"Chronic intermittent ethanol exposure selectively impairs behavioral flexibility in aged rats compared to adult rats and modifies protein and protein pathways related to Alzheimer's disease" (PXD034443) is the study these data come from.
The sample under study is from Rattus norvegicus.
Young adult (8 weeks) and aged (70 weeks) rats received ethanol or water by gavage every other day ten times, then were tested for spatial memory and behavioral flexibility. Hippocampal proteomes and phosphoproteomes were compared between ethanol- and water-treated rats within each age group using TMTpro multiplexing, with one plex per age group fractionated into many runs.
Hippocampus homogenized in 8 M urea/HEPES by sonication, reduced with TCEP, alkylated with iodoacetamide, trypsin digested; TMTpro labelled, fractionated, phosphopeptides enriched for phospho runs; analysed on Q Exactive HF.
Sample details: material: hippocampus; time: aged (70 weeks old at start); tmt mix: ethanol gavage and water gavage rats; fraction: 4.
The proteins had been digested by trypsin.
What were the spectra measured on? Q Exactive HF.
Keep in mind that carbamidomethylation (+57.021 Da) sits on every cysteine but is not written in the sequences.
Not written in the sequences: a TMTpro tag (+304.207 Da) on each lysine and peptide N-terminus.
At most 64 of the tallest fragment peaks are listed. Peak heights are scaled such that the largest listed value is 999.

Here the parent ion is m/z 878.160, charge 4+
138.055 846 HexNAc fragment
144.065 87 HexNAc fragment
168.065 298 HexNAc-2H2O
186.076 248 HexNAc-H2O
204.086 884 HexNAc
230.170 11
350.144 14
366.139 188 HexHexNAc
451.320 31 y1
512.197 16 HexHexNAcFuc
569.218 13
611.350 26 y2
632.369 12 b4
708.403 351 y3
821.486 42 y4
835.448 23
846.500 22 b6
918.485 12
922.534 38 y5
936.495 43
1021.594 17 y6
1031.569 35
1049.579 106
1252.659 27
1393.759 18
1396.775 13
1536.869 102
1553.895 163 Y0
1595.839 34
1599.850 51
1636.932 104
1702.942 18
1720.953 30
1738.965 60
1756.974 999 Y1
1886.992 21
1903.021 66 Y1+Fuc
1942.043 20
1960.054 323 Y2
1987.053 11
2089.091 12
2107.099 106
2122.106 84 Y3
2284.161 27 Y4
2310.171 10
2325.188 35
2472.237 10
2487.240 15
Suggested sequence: GGNVTLPCK, glycosylated (about 1956 Da of glycan, composition uncertain)
Match confidence: strong
Observed mass: 3508.611 Da